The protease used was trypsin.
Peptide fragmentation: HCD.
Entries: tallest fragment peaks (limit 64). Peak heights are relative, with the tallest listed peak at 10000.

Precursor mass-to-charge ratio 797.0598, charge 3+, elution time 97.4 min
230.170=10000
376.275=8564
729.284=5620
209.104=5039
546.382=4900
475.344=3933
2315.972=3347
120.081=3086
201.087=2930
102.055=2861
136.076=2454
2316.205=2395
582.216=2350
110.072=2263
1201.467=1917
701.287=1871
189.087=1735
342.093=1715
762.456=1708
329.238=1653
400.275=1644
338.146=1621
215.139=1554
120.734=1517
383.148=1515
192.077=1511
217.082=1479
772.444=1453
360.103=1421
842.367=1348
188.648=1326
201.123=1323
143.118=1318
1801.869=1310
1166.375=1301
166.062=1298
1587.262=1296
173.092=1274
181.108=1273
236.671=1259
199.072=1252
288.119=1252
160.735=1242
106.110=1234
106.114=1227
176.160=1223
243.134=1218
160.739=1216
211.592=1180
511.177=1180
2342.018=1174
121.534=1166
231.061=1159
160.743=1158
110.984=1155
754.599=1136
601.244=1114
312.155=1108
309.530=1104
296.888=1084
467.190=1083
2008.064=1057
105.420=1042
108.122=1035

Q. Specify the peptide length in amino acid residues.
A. 19 amino acid residues.

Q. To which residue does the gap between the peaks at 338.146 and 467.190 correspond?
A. A gap of 129.044 fits glutamate (E), residue mass 129.043.

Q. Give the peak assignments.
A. cleaved tag (230.170); y1 (376.275); b6 (729.284); b2 (209.104); y3 (546.382); y2 (475.344); F immonium (120.081); E immonium (102.055); b5 (582.216); H immonium (110.072); b10 (1201.467); a6 (701.287); internal-EDD-H2O (342.093); y5 (762.456); b3 (338.146); internal-EDD (360.103); b7 (842.367); a2 (181.108); internal-SEA (288.119); internal-HEED (511.177); b4 (467.190)

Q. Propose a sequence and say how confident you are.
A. AHEEDFLEDDIAELSEAVK(+229.16)
Estimated probability: 0.99

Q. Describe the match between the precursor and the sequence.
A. Theory gives m/z 797.0585; the error is then +1.7 ppm.

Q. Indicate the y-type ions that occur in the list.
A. y1, y2, y3 and y5.

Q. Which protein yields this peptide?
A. Interferon-related developmental regulator 1 (Ifrd1, Q9VQI5), residues 274 to 292.

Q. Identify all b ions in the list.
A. b2, b3, b4, b5, b6, b7 and b10.